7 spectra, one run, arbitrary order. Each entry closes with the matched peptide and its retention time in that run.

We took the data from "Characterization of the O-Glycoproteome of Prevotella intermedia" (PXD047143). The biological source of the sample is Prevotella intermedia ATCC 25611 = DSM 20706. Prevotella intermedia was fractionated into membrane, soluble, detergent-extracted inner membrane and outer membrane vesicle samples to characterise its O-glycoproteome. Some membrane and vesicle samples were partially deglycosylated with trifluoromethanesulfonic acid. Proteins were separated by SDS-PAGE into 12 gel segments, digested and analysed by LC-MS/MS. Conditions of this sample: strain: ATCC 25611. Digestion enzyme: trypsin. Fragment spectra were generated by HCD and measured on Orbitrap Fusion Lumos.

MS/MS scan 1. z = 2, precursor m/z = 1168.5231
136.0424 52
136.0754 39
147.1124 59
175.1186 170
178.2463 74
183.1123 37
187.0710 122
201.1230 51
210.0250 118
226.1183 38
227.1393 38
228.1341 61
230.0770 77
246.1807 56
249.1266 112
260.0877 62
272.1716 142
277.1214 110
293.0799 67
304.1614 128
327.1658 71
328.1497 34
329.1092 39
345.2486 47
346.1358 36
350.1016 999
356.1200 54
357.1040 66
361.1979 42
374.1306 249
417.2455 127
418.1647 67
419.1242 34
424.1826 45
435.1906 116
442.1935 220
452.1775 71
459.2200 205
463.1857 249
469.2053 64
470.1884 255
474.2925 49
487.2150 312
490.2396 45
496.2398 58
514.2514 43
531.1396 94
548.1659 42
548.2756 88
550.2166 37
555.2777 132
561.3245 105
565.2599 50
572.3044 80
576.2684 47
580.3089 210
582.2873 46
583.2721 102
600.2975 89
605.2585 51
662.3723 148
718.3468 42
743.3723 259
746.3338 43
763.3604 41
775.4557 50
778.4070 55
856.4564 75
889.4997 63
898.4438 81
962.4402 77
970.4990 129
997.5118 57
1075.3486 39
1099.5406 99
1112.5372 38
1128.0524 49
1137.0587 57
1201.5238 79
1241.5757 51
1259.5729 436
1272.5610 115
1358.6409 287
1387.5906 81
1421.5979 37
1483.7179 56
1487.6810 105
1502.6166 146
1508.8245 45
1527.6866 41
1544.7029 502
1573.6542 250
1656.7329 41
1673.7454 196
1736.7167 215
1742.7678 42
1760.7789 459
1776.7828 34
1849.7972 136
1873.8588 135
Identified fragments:
ion	m/z
y1 +R	175.12
y2 +E	304.16
y3 +I	417.25
y4 +Y	580.31
y5 +Y	743.37
y6 +I	856.46
y7 +N	970.50
y8 +E	1099.54
y9 +C(+57.02)	1259.57
y10 +V	1358.64
y11 +E	1487.68
y12 +G	1544.70
y13 +E	1673.75
y14 +S	1760.78
y15 +L	1873.86
b2 +GE	187.07
b3 +M(+31.99)	350.10
b4 +I	463.19
b5 +L	576.27
y12-NH3	1527.69
y13-NH3	1656.73
y14-H2O	1742.77
a4	435.19
a5	548.28
internal LS-H2O	183.11
internal LS	201.12
internal NI	228.13
internal M(+31.99)I-CO	249.13
internal M(+31.99)I	277.12
internal EM(+31.99)	293.08
Imm-Y	136.08
Ranking:
1) GEM(+31.99)ILSEGEVC(+57.02)ENIYYIER (90%)
Retention time: 45.9 min

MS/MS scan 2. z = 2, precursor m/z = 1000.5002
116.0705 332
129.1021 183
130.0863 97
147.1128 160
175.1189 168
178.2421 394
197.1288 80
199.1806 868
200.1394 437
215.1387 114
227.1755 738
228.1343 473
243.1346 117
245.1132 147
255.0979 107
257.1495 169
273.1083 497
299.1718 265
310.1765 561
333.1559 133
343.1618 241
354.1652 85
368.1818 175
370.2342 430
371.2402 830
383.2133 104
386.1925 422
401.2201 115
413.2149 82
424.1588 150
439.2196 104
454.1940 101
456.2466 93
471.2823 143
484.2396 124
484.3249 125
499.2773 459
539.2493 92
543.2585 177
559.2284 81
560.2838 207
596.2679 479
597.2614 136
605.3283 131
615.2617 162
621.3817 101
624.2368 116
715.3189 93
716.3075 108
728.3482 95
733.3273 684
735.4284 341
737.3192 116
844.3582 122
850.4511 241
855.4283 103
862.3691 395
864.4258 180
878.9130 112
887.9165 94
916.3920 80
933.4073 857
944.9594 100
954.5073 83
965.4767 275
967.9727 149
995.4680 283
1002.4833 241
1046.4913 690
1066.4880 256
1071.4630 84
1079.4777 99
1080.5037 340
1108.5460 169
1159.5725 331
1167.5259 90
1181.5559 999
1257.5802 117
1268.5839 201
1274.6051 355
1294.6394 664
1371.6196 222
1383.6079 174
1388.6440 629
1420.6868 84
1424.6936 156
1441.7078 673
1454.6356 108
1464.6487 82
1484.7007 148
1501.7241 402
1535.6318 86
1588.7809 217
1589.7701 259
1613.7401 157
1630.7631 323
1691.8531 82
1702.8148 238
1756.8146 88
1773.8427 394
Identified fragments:
ion	m/z
y1 +K	147.11
y2 +Y	310.18
y4 +ND	539.25
y5 +G	596.27
y6 +H	733.33
y7 +E	862.37
y8 +A	933.41
y9 +L	1046.49
y10 +L	1159.57
y11 +D	1274.61
y12 +N	1388.64
y13 +L	1501.72
y14 +E	1630.76
y15 +E(+14.02)	1773.84
b2 +LI	227.18
b3 +E(+14.02)	370.23
b4 +E	499.28
b8	954.51
y1-H2O	129.10
y1-NH3	130.09
y6-H2O	715.32
y6-NH3	716.31
y7-H2O	844.36
y11-NH3	1257.58
y12-NH3	1371.62
y13-NH3	1484.70
y14-NH3	1613.74
y15-NH3	1756.81
y15-NH3++	878.91
a2	199.18
a4	471.28
internal LN-CO	200.14
internal EL-CO	215.14
internal LN	228.13
internal EL	243.13
internal E(+14.02)E-CO	245.11
internal E(+14.02)E-H2O	255.10
internal IE(+14.02)	257.15
internal E(+14.02)E	273.11
internal LND	343.16
internal IE(+14.02)E-H2O	368.18
internal IE(+14.02)E	386.19
internal HGND	424.16
internal LNDL	456.25
Ranking:
1) LIE(+14.02)ELNDLLAEHGNDYK (90%)
Retention time: 44.6 min

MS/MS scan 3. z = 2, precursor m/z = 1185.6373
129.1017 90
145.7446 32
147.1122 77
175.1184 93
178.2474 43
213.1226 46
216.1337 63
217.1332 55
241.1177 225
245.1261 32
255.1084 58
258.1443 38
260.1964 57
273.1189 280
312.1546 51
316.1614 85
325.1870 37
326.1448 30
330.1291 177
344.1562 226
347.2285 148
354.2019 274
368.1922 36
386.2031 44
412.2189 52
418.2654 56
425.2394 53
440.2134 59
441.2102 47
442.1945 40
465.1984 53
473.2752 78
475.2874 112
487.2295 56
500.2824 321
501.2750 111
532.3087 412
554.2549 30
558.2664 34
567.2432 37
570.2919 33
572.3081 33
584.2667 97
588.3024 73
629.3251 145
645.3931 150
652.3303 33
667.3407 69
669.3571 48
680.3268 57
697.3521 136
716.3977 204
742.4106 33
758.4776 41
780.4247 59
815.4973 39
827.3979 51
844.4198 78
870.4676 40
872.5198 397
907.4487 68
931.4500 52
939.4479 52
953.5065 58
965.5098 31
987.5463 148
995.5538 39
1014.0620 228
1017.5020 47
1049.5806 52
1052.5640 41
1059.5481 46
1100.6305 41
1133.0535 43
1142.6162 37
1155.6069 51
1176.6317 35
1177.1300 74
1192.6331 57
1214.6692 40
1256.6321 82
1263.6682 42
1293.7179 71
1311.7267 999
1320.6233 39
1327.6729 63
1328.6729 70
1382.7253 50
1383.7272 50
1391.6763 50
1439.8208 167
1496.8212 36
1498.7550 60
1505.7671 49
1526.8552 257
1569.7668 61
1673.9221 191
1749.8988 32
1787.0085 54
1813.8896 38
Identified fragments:
ion	m/z
y1 +K	147.11
y2 +L	260.20
y3 +S	347.23
y4 +A	418.27
y5 +G	475.29
y6 +G	532.31
y7 +I	645.39
y8 +L	758.48
y9 +G	815.50
y10 +G	872.52
y11 +D	987.55
y12 +I	1100.63
y13 +N	1214.67
y14 +P	1311.73
y15 +K	1439.82
y16 +S	1526.86
y17 +F	1673.92
y18 +L	1787.01
y20++ +PE(+14.02)	1014.06
y21++ +A	1049.58
b3 +ASN	273.12
b4 +A	344.16
b5 +P	441.21
b6 +E(+14.02)	584.27
b7 +L	697.35
b8 +F	844.42
b9 +S	931.45
b10 +K	1059.55
b13 +PNI	1383.73
b14 +D	1498.76
y1-H2O	129.10
y14-H2O	1293.72
b3-H2O	255.11
b4-H2O	326.14
b6-NH3	567.24
b7-NH3	680.33
b8-NH3	827.40
a3	245.13
a4	316.16
a7	669.36
prec-H2O++	1176.63
prec-NH3++	1177.13
internal PE(+14.02)-CO	213.12
internal SK	216.13
internal PE(+14.02)	241.12
internal APE(+14.02)	312.15
internal PNI	325.19
internal PE(+14.02)L	354.20
internal APE(+14.02)L	425.24
internal PNID	440.21
internal PNIDGG	554.25
internal PE(+14.02)LFS	588.30
internal PE(+14.02)LFSK	716.40
Ranking:
1) ASNAPE(+14.02)LFSKPNIDGGLIGGASLK (90%)
Retention time: 43.4 min

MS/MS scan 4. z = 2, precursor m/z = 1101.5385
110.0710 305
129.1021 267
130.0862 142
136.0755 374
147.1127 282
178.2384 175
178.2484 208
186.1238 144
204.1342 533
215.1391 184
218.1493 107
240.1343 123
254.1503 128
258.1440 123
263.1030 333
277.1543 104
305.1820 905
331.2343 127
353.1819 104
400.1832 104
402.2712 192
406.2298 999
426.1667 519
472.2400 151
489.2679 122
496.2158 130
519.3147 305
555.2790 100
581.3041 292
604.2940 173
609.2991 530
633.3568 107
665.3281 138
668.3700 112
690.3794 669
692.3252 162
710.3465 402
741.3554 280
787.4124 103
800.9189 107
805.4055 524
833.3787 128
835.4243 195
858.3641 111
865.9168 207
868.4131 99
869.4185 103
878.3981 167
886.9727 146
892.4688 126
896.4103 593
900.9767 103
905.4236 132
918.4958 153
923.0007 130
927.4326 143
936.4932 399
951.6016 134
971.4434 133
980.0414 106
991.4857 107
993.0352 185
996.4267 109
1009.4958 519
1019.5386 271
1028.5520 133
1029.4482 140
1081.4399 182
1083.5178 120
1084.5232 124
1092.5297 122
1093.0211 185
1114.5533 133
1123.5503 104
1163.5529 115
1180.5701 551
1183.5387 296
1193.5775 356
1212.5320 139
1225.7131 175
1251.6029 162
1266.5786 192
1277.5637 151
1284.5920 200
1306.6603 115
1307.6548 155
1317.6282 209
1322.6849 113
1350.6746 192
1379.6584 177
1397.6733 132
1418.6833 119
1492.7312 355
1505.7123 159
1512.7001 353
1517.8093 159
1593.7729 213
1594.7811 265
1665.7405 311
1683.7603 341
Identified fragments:
ion	m/z
y1 +K	147.11
y2 +G	204.13
y3 +T	305.18
y4 +T	406.23
y5 +I	519.31
y6 +N	633.36
y7 +G	690.38
y8 +D	805.41
y9 +I	918.50
y10 +T	1019.54
y11 +C(+71.04)	1193.58
y12 +L	1306.66
y14 +GE	1492.73
y15 +T	1593.77
y16++ +H	865.92
b2 +LT	215.14
b5 +GAE	472.24
b6 +H	609.30
b7 +T	710.35
b9 +GE	896.41
b10 +L	1009.50
b11 +C(+71.04)	1183.54
b12 +T	1284.59
b13 +I	1397.67
b14 +D	1512.70
b16 +GN	1683.76
y1-H2O	129.10
y1-NH3	130.09
y2-H2O	186.12
y13-NH3	1418.68
b3-H2O	254.15
b9-H2O	878.40
b10-H2O	991.49
b12-H2O	1266.58
b13-H2O	1379.66
b16-H2O	1665.74
b16-H2O++	833.38
a6	581.30
a9	868.41
prec-H2O++	1092.53
prec-NH3++	1093.02
internal IDGN	400.18
Imm-H	110.07
a9 13C	869.42
y12 13C	1307.65
y15 13C	1594.78
Ranking:
1) LTGAEHTGELC(+71.04)TIDGNITTGK (90%)
Retention time: 31.9 min

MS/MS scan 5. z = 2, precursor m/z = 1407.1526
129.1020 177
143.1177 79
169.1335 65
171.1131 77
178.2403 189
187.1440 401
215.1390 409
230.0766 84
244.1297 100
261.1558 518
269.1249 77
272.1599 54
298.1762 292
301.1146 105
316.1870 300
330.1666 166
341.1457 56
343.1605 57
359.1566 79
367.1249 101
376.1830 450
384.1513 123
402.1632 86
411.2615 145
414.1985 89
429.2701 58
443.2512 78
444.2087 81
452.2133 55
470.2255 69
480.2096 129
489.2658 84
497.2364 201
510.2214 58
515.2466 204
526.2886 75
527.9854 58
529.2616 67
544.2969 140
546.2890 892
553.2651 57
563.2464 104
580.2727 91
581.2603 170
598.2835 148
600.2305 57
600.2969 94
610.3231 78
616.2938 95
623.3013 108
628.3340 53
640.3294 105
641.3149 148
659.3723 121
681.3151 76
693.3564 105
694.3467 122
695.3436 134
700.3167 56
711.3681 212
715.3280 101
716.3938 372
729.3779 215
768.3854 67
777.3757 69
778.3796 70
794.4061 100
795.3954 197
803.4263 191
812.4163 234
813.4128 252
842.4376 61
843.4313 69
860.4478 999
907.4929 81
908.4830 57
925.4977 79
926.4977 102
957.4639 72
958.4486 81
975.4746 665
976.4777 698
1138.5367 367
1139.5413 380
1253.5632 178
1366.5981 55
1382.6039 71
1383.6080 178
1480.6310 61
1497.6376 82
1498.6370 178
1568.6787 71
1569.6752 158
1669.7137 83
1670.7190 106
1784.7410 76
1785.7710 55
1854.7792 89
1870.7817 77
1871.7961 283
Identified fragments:
ion	m/z
y2 +NK	261.16
y3 +D	376.18
y4 +I	489.27
y5 +G	546.29
y6 +I	659.37
y7 +G	716.39
y8 +S	803.43
y9 +G	860.45
y10 +N(+0.98)	975.47
y11 +Y	1138.54
y12 +D	1253.56
y13 +E	1382.60
y14 +D	1497.64
y15 +A	1568.68
y16 +T	1669.71
y18 +SN	1870.78
b2 +TL	215.14
b3 +T	316.19
b4 +L	429.27
b5 +D	544.30
b7 +NA	729.38
y1-H2O	129.10
y2-NH3	244.13
y3-NH3	359.16
y5-NH3	529.26
y9-H2O	842.44
y10-H2O	957.46
y10-NH3	958.45
b3-H2O	298.18
b4-H2O	411.26
b5-H2O	526.29
b6-H2O	640.33
b6-NH3	641.31
b7-H2O	711.37
b8-H2O	812.42
b9-H2O	925.50
a2	187.14
internal GI-CO	143.12
internal GI	171.11
internal DN	230.08
internal DNA	301.11
internal TLD	330.17
internal LDN	343.16
internal DNAT	402.16
internal LDNA	414.20
internal LTLD	443.25
internal TLDN	444.21
y10 13C	976.48
y11 13C	1139.54
y16 13C	1670.72
Ranking:
1) TLTLDNATISNTADEDYN(+0.98)GSGIGIDNK (99%)
Retention time: 44.7 min

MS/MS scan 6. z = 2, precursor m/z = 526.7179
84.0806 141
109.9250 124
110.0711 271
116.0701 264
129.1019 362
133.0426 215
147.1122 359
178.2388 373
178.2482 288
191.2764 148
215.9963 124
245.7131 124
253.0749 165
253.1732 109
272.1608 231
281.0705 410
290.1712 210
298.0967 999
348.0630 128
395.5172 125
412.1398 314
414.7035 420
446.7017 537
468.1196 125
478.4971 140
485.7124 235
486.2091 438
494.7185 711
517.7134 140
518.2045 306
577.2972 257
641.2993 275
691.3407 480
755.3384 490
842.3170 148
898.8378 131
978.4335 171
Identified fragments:
ion	m/z
y1 +K	147.11
y2 +E(+14.02)	290.17
y5 +FGM(+15.99)	641.30
y6 +N	755.34
y7++ +H	446.70
b2 +C(+57.02)H	298.10
b3 +N	412.14
y1-H2O	129.10
y2-H2O	272.16
y5-CH4SO	577.30
y6-CH4SO	691.34
y7-CH4SO++	414.70
a1	133.04
prec-CH4SO++	494.72
prec-H2O++	517.71
prec-NH3++	518.20
Imm-K-NH3	84.08
Imm-H	110.07
Ranking:
1) C(+57.02)HNFGM(+15.99)E(+14.02)K (90%)
Retention time: 18.7 min

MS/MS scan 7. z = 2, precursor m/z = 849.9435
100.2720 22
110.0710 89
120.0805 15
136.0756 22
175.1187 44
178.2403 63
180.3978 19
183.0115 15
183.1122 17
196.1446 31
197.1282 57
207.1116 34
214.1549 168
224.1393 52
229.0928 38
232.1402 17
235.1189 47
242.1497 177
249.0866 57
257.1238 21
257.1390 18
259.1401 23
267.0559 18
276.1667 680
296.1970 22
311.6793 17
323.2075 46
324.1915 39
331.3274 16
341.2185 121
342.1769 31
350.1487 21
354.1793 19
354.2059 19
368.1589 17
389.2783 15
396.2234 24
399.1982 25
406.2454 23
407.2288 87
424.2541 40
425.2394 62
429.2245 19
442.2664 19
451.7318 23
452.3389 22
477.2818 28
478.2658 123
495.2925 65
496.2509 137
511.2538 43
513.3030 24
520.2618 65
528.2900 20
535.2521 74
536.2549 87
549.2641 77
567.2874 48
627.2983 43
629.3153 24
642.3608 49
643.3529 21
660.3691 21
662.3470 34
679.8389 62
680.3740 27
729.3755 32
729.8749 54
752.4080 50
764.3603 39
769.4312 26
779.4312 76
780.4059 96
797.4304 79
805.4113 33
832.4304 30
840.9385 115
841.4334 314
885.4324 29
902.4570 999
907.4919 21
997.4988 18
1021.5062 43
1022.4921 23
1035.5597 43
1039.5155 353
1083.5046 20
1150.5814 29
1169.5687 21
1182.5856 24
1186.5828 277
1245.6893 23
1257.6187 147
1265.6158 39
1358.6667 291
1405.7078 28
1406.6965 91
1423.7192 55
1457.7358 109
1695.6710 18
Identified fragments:
ion	m/z
y1 +R	175.12
y2 +T	276.17
y5 +GTD	549.26
y6 +L	662.35
y7 +E(+14.02)	805.41
y8 +P	902.46
y8++	451.73
y9 +H	1039.52
y9++	520.26
y10 +F	1186.58
y11 +A	1257.62
y11++	629.32
y12 +T	1358.67
y12++	679.84
y13 +V	1457.74
y13++	729.38
b2 +QL	242.15
b3 +V	341.22
b4 +T	442.27
b5 +A	513.30
b6 +F	660.37
b7 +H	797.43
b13	1423.72
y2-NH3	259.14
y8-NH3	885.43
y9-H2O	1021.51
y9-NH3	1022.49
y9-H2O++	511.25
y10-NH3	1169.57
b2-H2O	224.14
b3-H2O	323.21
b3-NH3	324.19
b4-H2O	424.25
b4-NH3	425.24
b5-H2O	495.29
b6-H2O	642.36
b7-NH3	780.41
b13-H2O	1405.71
b13-NH3	1406.70
a2	214.15
a7	769.43
prec-H2O++	840.94
prec-NH3++	841.43
internal HP	235.12
internal PE(+14.02)LGTD	627.30
Imm-H	110.07
Imm-F	120.08
y13++ 13C	729.87
Ranking:
1) QLVTAFHPE(+14.02)LGTDTR (90%)
Retention time: 35.3 min